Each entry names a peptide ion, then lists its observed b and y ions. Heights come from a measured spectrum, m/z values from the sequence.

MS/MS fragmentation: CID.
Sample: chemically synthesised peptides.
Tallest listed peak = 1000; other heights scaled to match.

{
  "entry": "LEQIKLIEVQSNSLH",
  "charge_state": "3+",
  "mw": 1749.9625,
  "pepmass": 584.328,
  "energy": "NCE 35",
  "peaks": [[178.600, 1, "y(3)²⁺"], [235.622, 2, "y(4)²⁺"], [243.134, 264, "b(2)"], [269.161, 20, "y(2)"], [279.138, 8, "y(5)²⁺"], [306.689, 1, "b(5)²⁺"], [343.167, 144, "y(6)²⁺"], [356.193, 85, "y(3)"], [363.231, 8, "b(6)²⁺"], [371.193, 159, "b(3)"], [392.701, 268, "y(7)²⁺"], [419.773, 58, "b(7)²⁺"], [457.222, 104, "y(8)²⁺"], [470.236, 267, "y(4)"], [484.277, 356, "b(4)"], [484.295, 356, "b(8)²⁺"], [513.764, 73, "y(9)²⁺"], [557.268, 1000, "y(5)"], [570.306, 46, "y(10)²⁺"], [597.858, 255, "b(10)²⁺"], [612.372, 59, "b(5)"], [634.354, 166, "y(11)²⁺"], [641.374, 103, "b(11)²⁺"], [685.326, 622, "y(6)"], [690.896, 246, "y(12)²⁺"], [698.396, 40, "b(12)²⁺"], [725.456, 152, "b(6)"], [741.912, 29, "b(13)²⁺"], [754.925, 956, "y(13)²⁺"], [784.395, 219, "y(7)"], [798.454, 34, "b(14)²⁺"], [819.446, 174, "y(14)²⁺"], [838.540, 293, "b(7)"], [913.437, 149, "y(8)"], [967.582, 457, "b(8)"], [1026.521, 5, "y(9)"], [1066.651, 153, "b(9)"], [1139.605, 6, "y(10)"], [1194.709, 6, "b(10)"], [1267.700, 2, "y(11)"], [1281.741, 1, "b(11)"], [1482.816, 1, "b(13)"]]
}

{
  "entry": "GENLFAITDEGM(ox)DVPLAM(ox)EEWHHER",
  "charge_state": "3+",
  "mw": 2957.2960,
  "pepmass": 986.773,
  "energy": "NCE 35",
  "peaks": [[301.114, 23, "b(3)"], [304.162, 7, "y(2)"], [414.198, 25, "b(4)"], [441.220, 41, "y(3)"], [511.726, 56, "y(7)²⁺"], [561.267, 49, "b(5)"], [578.279, 34, "y(4)"], [585.243, 43, "y(8)²⁺"], [620.762, 18, "y(9)²⁺"], [632.304, 59, "b(6)"], [677.304, 27, "y(10)²⁺"], [725.830, 261, "y(11)²⁺"], [745.388, 95, "b(7)"], [764.359, 33, "y(5)"], [775.364, 83, "y(12)²⁺"], [832.878, 67, "y(13)²⁺"], [846.436, 61, "b(8)"], [906.396, 36, "y(14)²⁺"], [934.906, 208, "y(15)²⁺"], [961.463, 51, "b(9)"], [999.428, 83, "y(16)²⁺"], [1022.444, 11, "y(7)"], [1056.941, 297, "y(17)²⁺"], [1090.505, 34, "b(10)"], [1107.465, 1000, "y(18)²⁺"], [1147.527, 33, "b(11)"], [1164.007, 560, "y(19)²⁺"], [1169.479, 39, "y(8)"], [1199.526, 665, "y(20)²⁺"], [1240.516, 31, "y(9)"], [1273.060, 599, "y(21)²⁺"], [1329.602, 23, "y(22)²⁺"], [1353.600, 12, "y(10)"], [1386.623, 74, "y(23)²⁺"], [1392.599, 29, "b(24)²⁺"], [1409.589, 14, "b(13)"], [1450.653, 35, "y(11)"], [1451.145, 35, "y(24)²⁺"], [1508.657, 63, "b(14)"], [1549.722, 34, "y(12)"], [1605.710, 5, "b(15)"], [1664.749, 3, "y(13)"], [1718.794, 6, "b(16)"], [1789.831, 4, "b(17)"], [1811.784, 5, "y(14)"]]
}

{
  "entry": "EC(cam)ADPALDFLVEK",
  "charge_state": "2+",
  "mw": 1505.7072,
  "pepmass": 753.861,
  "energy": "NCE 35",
  "peaks": [[276.155, 74, "y(2)"], [290.081, 33, "b(2)"], [361.118, 19, "b(3)"], [375.224, 106, "y(3)"], [467.766, 3, "y(8)²⁺"], [476.145, 64, "b(4)"], [488.308, 61, "y(4)"], [516.292, 220, "y(9)²⁺"], [573.806, 37, "y(10)²⁺"], [609.324, 9, "y(11)²⁺"], [635.376, 155, "y(5)"], [644.234, 12, "b(6)"], [689.340, 13, "y(12)²⁺"], [750.403, 1, "y(6)"], [757.319, 2, "b(7)"], [863.487, 204, "y(7)"], [872.345, 24, "b(8)"], [934.524, 45, "y(8)"], [1019.414, 16, "b(9)"], [1031.577, 1000, "y(9)"], [1132.498, 23, "b(10)"], [1146.604, 180, "y(10)"], [1217.641, 139, "y(11)"], [1231.566, 32, "b(11)"], [1360.609, 11, "b(12)"], [1377.672, 2, "y(12)"]]
}

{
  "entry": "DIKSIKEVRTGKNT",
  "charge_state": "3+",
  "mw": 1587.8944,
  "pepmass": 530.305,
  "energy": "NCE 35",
  "peaks": [[210.116, 1, "y(4)²⁺"], [222.626, 2, "b(4)²⁺"], [229.118, 52, "b(2)"], [234.108, 51, "y(2)"], [279.168, 3, "b(5)²⁺"], [343.216, 3, "b(6)²⁺"], [357.213, 137, "b(3)"], [362.203, 10, "y(3)"], [388.225, 998, "y(7)²⁺"], [407.737, 33, "b(7)²⁺"], [419.225, 18, "y(4)"], [444.245, 79, "b(4)"], [452.746, 292, "y(8)²⁺"], [457.271, 39, "b(8)²⁺"], [516.793, 240, "y(9)²⁺"], [535.322, 19, "b(9)²⁺"], [557.329, 121, "b(5)"], [573.336, 208, "y(10)²⁺"], [585.846, 102, "b(10)²⁺"], [614.356, 39, "b(11)²⁺"], [616.852, 1000, "y(11)²⁺"], [676.374, 43, "y(6)"], [678.404, 980, "b(12)²⁺"], [680.899, 806, "y(12)²⁺"], [685.424, 51, "b(6)"], [735.425, 187, "b(13)²⁺"], [775.442, 45, "y(7)"], [814.467, 288, "b(7)"], [904.485, 61, "y(8)"], [913.535, 16, "b(8)"], [1032.580, 19, "y(9)"], [1069.636, 6, "b(9)"], [1170.684, 1, "b(10)"], [1232.696, 5, "y(11)"]]
}

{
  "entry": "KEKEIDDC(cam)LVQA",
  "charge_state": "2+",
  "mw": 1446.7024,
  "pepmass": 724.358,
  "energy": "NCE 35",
  "peaks": [[218.114, 55, "y(2)"], [258.145, 13, "b(2)"], [317.182, 59, "y(3)"], [372.200, 1, "b(6)²⁺"], [386.240, 19, "b(3)"], [429.714, 6, "b(7)²⁺"], [430.266, 14, "y(4)"], [509.729, 8, "b(8)²⁺"], [515.282, 83, "b(4)"], [566.271, 63, "b(9)²⁺"], [590.297, 114, "y(5)"], [595.790, 11, "y(10)²⁺"], [615.805, 272, "b(10)²⁺"], [628.366, 183, "b(5)"], [660.311, 19, "y(11)²⁺"], [679.835, 868, "b(11)²⁺"], [705.324, 60, "y(6)"], [743.393, 251, "b(6)"], [820.351, 36, "y(7)"], [858.420, 282, "b(7)"], [933.435, 38, "y(8)"], [1018.451, 52, "b(8)"], [1062.477, 27, "y(9)"], [1131.535, 220, "b(9)"], [1190.572, 56, "y(10)"], [1230.604, 1000, "b(10)"], [1319.615, 73, "y(11)"]]
}

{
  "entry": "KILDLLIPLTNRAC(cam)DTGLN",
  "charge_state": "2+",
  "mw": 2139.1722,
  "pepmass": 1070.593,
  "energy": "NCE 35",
  "peaks": [[303.166, 1, "y(3)"], [355.270, 11, "b(3)"], [404.214, 5, "y(4)"], [470.297, 54, "b(4)"], [510.347, 1, "b(9)²⁺"], [519.241, 2, "y(5)"], [560.871, 1, "b(10)²⁺"], [561.254, 1, "y(10)²⁺"], [583.381, 49, "b(5)"], [666.322, 5, "y(12)²⁺"], [679.272, 25, "y(6)"], [696.465, 146, "b(6)"], [722.864, 2, "y(13)²⁺"], [731.461, 4, "b(13)²⁺"], [750.309, 4, "y(7)"], [779.406, 3, "y(14)²⁺"], [809.549, 569, "b(7)"], [811.477, 27, "b(14)²⁺"], [868.990, 158, "b(15)²⁺"], [893.462, 2, "y(16)²⁺"], [906.410, 29, "y(8)"], [906.602, 29, "b(8)"], [919.514, 41, "b(16)²⁺"], [948.025, 69, "b(17)²⁺"], [950.004, 6, "y(17)²⁺"], [1004.567, 260, "b(18)²⁺"], [1006.546, 8, "y(18)²⁺"], [1019.686, 34, "b(9)"], [1020.453, 42, "y(9)"], [1120.734, 16, "b(10)"], [1121.500, 41, "y(10)"], [1234.584, 28, "y(11)"], [1234.777, 28, "b(11)"], [1331.637, 1000, "y(12)"], [1390.878, 15, "b(12)"], [1444.721, 159, "y(13)"], [1461.915, 20, "b(13)"], [1557.805, 55, "y(14)"], [1621.946, 6, "b(14)"], [1670.889, 77, "y(15)"], [1736.973, 19, "b(15)"], [1785.916, 14, "y(16)"], [1895.042, 1, "b(17)"], [1899.000, 10, "y(17)"]]
}

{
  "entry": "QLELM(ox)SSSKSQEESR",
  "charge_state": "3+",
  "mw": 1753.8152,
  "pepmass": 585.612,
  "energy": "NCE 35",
  "peaks": [[175.119, 10, "y(1)"], [196.100, 38, "y(3)²⁺"], [242.150, 29, "b(2)"], [262.151, 266, "y(2)"], [368.167, 67, "y(6)²⁺"], [371.193, 28, "b(3)"], [391.194, 158, "y(3)"], [432.215, 100, "y(7)²⁺"], [475.731, 157, "y(8)²⁺"], [484.277, 50, "b(4)"], [510.755, 32, "b(9)²⁺"], [519.247, 189, "y(9)²⁺"], [520.236, 379, "y(4)"], [554.271, 134, "b(10)²⁺"], [562.763, 1000, "y(10)²⁺"], [618.300, 45, "b(11)²⁺"], [631.312, 46, "b(5)"], [636.280, 404, "y(11)²⁺"], [648.295, 106, "y(5)"], [682.822, 23, "b(12)²⁺"], [692.822, 404, "y(12)²⁺"], [718.344, 35, "b(6)"], [735.327, 285, "y(6)"], [747.343, 36, "b(13)²⁺"], [757.344, 668, "y(13)²⁺"], [790.859, 30, "b(14)²⁺"], [805.376, 20, "b(7)"], [813.886, 55, "y(14)²⁺"], [863.422, 39, "y(7)"], [892.408, 14, "b(8)"], [950.454, 23, "y(8)"], [1020.503, 4, "b(9)"], [1037.486, 3, "y(9)"], [1107.535, 1, "b(10)"], [1124.518, 9, "y(10)"], [1364.636, 1, "b(12)"]]
}

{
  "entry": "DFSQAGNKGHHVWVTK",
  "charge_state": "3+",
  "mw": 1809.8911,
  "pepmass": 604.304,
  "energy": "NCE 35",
  "peaks": [[174.118, 2, "y(3)²⁺"], [248.160, 44, "y(2)"], [263.103, 87, "b(2)"], [267.158, 1, "y(4)²⁺"], [347.229, 25, "y(3)"], [350.135, 34, "b(3)"], [385.221, 133, "y(6)²⁺"], [453.751, 27, "y(7)²⁺"], [478.193, 20, "b(4)"], [482.262, 136, "y(8)²⁺"], [521.739, 42, "b(10)²⁺"], [533.308, 119, "y(4)"], [546.309, 142, "y(9)²⁺"], [549.230, 76, "b(5)"], [590.268, 71, "b(11)²⁺"], [606.252, 2, "b(6)"], [631.841, 481, "y(11)²⁺"], [632.377, 481, "y(5)"], [639.802, 74, "b(12)²⁺"], [720.295, 11, "b(7)"], [731.389, 174, "y(13)²⁺"], [732.842, 60, "b(13)²⁺"], [769.436, 114, "y(6)"], [774.905, 1000, "y(14)²⁺"], [782.376, 154, "b(14)²⁺"], [832.900, 179, "b(15)²⁺"], [848.390, 18, "b(8)"], [848.439, 18, "y(15)²⁺"], [905.411, 20, "b(9)"], [906.494, 22, "y(7)"], [963.516, 46, "y(8)"], [1042.470, 44, "b(10)"], [1091.611, 5, "y(9)"], [1205.654, 1, "y(10)"], [1262.675, 1, "y(11)"], [1278.597, 3, "b(12)"], [1333.712, 1, "y(12)"]]
}

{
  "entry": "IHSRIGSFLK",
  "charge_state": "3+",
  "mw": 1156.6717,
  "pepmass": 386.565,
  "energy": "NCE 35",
  "peaks": [[126.079, 1, "b(2)²⁺"], [147.113, 44, "y(1)"], [204.136, 1, "y(3)²⁺"], [247.645, 10, "b(4)²⁺"], [247.652, 10, "y(4)²⁺"], [251.150, 180, "b(2)"], [260.197, 7, "y(2)"], [276.163, 1, "y(5)²⁺"], [304.187, 7, "b(5)²⁺"], [332.698, 5, "b(6)²⁺"], [332.705, 5, "y(6)²⁺"], [338.182, 5, "b(3)"], [376.214, 10, "b(7)²⁺"], [407.265, 3, "y(3)"], [410.756, 12, "y(7)²⁺"], [449.748, 6, "b(8)²⁺"], [454.272, 1000, "y(8)²⁺"], [494.283, 9, "b(4)"], [494.297, 9, "y(4)"], [506.290, 115, "b(9)²⁺"], [522.801, 362, "y(9)²⁺"], [551.319, 13, "y(5)"], [607.367, 2, "b(5)"], [664.389, 7, "b(6)"], [664.403, 7, "y(6)"], [751.421, 2, "b(7)"], [820.504, 1, "y(7)"], [898.489, 31, "b(8)"], [907.536, 1, "y(8)"]]
}

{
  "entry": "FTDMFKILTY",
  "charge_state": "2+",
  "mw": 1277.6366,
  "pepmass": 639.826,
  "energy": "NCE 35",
  "peaks": [[182.081, 80, "y(1)"], [249.123, 180, "b(2)"], [283.129, 638, "y(2)"], [319.200, 2, "y(5)²⁺"], [364.150, 244, "b(3)"], [392.734, 1, "y(6)²⁺"], [396.213, 81, "y(3)"], [458.254, 44, "y(7)²⁺"], [495.191, 193, "b(4)"], [498.765, 23, "b(8)²⁺"], [509.297, 111, "y(4)"], [515.768, 20, "y(8)²⁺"], [549.289, 403, "b(9)²⁺"], [566.291, 83, "y(9)²⁺"], [642.259, 12, "b(5)"], [770.354, 113, "b(6)"], [784.460, 547, "y(6)"], [883.438, 232, "b(7)"], [915.501, 159, "y(7)"], [996.522, 1000, "b(8)"], [1030.528, 590, "y(8)"], [1097.570, 672, "b(9)"], [1131.575, 38, "y(9)"]]
}

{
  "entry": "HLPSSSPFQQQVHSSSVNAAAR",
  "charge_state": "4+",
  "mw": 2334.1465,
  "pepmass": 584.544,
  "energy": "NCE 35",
  "peaks": [[175.119, 9, "y(1)"], [218.121, 8, "b(4)²⁺"], [246.156, 18, "y(2)"], [251.150, 48, "b(2)"], [251.640, 48, "y(5)²⁺"], [301.174, 10, "y(6)²⁺"], [305.153, 9, "b(6)²⁺"], [317.193, 72, "y(3)"], [344.690, 53, "y(7)²⁺"], [348.203, 4, "b(3)"], [353.680, 65, "b(7)²⁺"], [366.860, 8, "y(11)³⁺"], [388.206, 65, "y(8)²⁺"], [388.230, 65, "y(4)"], [409.546, 5, "y(12)³⁺"], [427.214, 71, "b(8)²⁺"], [431.723, 2, "y(9)²⁺"], [435.235, 12, "b(4)"], [452.232, 14, "y(13)³⁺"], [491.243, 64, "b(9)²⁺"], [494.918, 44, "y(14)³⁺"], [500.252, 49, "y(10)²⁺"], [502.273, 227, "y(5)"], [520.923, 29, "b(14)³⁺"], [522.267, 30, "b(5)"], [543.941, 51, "y(15)³⁺"], [549.786, 69, "y(11)²⁺"], [549.934, 69, "b(15)³⁺"], [555.272, 43, "b(10)²⁺"], [576.292, 1000, "y(16)³⁺"], [601.342, 51, "y(6)"], [609.299, 186, "b(6)"], [611.967, 39, "b(17)³⁺"], [613.815, 38, "y(12)²⁺"], [619.302, 84, "b(11)²⁺"], [634.314, 7, "y(18)³⁺"], [649.982, 60, "b(18)³⁺"], [668.836, 74, "b(12)²⁺"], [673.661, 144, "b(19)³⁺"], [677.845, 149, "y(13)²⁺"], [688.374, 33, "y(7)"], [695.675, 63, "y(20)³⁺"], [697.340, 56, "b(20)³⁺"], [721.019, 19, "b(21)³⁺"], [733.370, 90, "y(21)³⁺"], [737.365, 19, "b(13)²⁺"], [741.874, 232, "y(14)²⁺"], [775.406, 12, "y(8)"], [780.881, 5, "b(14)²⁺"], [815.408, 79, "y(15)²⁺"], [824.397, 49, "b(15)²⁺"], [853.420, 25, "b(8)"], [862.438, 3, "y(9)"], [863.935, 109, "y(16)²⁺"], [867.913, 109, "b(16)²⁺"], [907.451, 6, "y(17)²⁺"], [917.448, 67, "b(17)²⁺"], [974.469, 6, "b(18)²⁺"], [981.479, 7, "b(9)"], [994.483, 1, "y(19)²⁺"], [999.497, 3, "y(10)"], [1109.537, 1, "b(10)"], [1226.624, 1, "y(12)"], [1237.596, 1, "b(11)"]]
}

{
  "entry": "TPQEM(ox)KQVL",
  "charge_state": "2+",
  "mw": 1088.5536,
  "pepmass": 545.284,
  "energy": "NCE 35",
  "peaks": [[199.108, 24, "b(2)"], [231.170, 70, "y(2)"], [244.166, 1, "y(4)²⁺"], [317.683, 4, "y(5)²⁺"], [327.166, 9, "b(3)"], [359.229, 12, "y(3)"], [366.173, 34, "b(6)²⁺"], [382.205, 2, "y(6)²⁺"], [430.203, 151, "b(7)²⁺"], [446.234, 72, "y(7)²⁺"], [456.209, 79, "b(4)"], [479.737, 1000, "b(8)²⁺"], [487.324, 38, "y(4)"], [494.760, 160, "y(8)²⁺"], [603.244, 88, "b(5)"], [634.359, 45, "y(5)"], [731.339, 165, "b(6)"], [763.402, 56, "y(6)"], [859.398, 151, "b(7)"], [891.460, 40, "y(7)"], [958.466, 39, "b(8)"], [988.513, 1, "y(8)"]]
}

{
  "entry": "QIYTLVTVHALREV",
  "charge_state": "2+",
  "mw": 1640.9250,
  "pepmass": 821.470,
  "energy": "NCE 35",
  "peaks": [[242.150, 15, "b(2)"], [247.129, 8, "y(2)"], [403.230, 158, "y(3)"], [405.213, 64, "b(3)"], [462.767, 13, "y(8)²⁺"], [506.261, 56, "b(4)"], [512.301, 22, "y(9)²⁺"], [516.314, 202, "y(4)"], [528.298, 24, "b(9)²⁺"], [568.843, 29, "y(10)²⁺"], [587.351, 447, "y(5)"], [619.345, 138, "b(5)"], [619.367, 138, "y(11)²⁺"], [620.358, 24, "b(11)²⁺"], [698.409, 417, "b(12)²⁺"], [700.898, 375, "y(12)²⁺"], [718.413, 109, "b(6)"], [724.410, 1000, "y(6)"], [757.440, 146, "y(13)²⁺"], [762.930, 815, "b(13)²⁺"], [823.478, 4, "y(7)"], [918.529, 61, "b(8)"], [924.526, 966, "y(8)"], [1023.595, 654, "y(9)"], [1055.588, 148, "b(9)"], [1126.625, 126, "b(10)"], [1136.679, 197, "y(10)"], [1237.726, 219, "y(11)"], [1239.710, 179, "b(11)"], [1395.811, 5, "b(12)"], [1400.790, 229, "y(12)"], [1513.874, 10, "y(13)"]]
}

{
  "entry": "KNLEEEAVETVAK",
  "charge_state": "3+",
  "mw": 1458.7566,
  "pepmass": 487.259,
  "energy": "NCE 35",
  "peaks": [[147.113, 41, "y(1)"], [159.113, 11, "y(3)²⁺"], [209.637, 1, "y(4)²⁺"], [218.150, 76, "y(2)"], [243.140, 28, "b(4)²⁺"], [243.145, 28, "b(2)"], [274.158, 31, "y(5)²⁺"], [307.661, 17, "b(5)²⁺"], [317.218, 79, "y(3)"], [323.692, 307, "y(6)²⁺"], [356.229, 119, "b(3)"], [359.211, 256, "y(7)²⁺"], [372.182, 200, "b(6)²⁺"], [407.701, 593, "b(7)²⁺"], [418.266, 247, "y(4)"], [423.732, 74, "y(8)²⁺"], [457.235, 681, "b(8)²⁺"], [485.272, 1, "b(4)"], [521.756, 288, "b(9)²⁺"], [547.309, 1000, "y(5)"], [552.775, 39, "y(10)²⁺"], [572.280, 147, "b(10)²⁺"], [609.317, 45, "y(11)²⁺"], [614.314, 157, "b(5)"], [621.814, 163, "b(11)²⁺"], [646.377, 688, "y(6)"], [657.333, 252, "b(12)²⁺"], [666.338, 21, "y(12)²⁺"], [717.414, 331, "y(7)"], [743.357, 299, "b(6)"], [814.394, 413, "b(7)"], [846.457, 20, "y(8)"], [913.463, 45, "b(8)"], [975.499, 1, "y(9)"], [1042.505, 1, "b(9)"], [1104.542, 1, "y(10)"], [1143.553, 2, "b(10)"]]
}